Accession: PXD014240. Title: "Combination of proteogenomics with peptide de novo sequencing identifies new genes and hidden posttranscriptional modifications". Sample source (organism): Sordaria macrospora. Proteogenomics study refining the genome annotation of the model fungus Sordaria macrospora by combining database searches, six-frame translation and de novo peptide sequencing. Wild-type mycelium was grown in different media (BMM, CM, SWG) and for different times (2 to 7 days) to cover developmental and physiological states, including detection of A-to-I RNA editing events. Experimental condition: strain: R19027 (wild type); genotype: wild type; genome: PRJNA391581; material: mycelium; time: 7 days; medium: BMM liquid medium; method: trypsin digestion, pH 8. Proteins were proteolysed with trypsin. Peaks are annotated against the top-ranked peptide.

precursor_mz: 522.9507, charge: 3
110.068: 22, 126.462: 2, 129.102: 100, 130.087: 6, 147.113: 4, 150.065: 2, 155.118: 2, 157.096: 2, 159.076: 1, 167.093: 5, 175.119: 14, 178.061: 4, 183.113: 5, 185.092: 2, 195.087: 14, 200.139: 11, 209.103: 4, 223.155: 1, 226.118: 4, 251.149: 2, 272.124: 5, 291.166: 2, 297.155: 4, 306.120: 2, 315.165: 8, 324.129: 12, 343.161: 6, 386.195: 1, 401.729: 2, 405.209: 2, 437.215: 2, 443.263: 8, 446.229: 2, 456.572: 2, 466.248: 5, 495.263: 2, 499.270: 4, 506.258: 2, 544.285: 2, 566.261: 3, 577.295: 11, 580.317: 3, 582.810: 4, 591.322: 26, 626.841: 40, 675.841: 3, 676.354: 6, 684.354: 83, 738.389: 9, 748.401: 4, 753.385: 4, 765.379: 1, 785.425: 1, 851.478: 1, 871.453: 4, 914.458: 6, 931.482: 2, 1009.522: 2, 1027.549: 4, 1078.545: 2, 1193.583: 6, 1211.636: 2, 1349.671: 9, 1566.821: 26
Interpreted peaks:
175.119  y1
405.209  y3
401.729  y6++
466.248  y7++
591.322  y9++
626.841  y10++
684.354  y11++
456.572  y11+++
748.401  y12++
499.270  y12+++
200.139  b2
315.165  b3
544.285  y4-NH3
785.425  y6-NH3
914.458  y7-NH3
1027.549  y8-NH3
582.810  y9-NH3++
675.841  y11-NH3++
183.113  b2-NH3
297.155  b3-H2O
185.092  b4-NH3++
209.103  internal AH
223.155  internal HI-CO
251.149  internal HI
437.215  internal DAHI
Candidates:
- AKDAHIEQLRTER (0.99)
Modified residues: none; Elemental formula: C65H111N23O22; Explained intensity: 44%; Backbone bonds with an ion: 8 of 12; Observed mass: 1565.830 Da
Probable second peptide in the scan: GHENKPSSDGASALGTHGPAAK (4+, m/z 523.01): y1 147.113, b2 195.087, b3 324.129, y5 443.263, y6 580.317, y8 738.389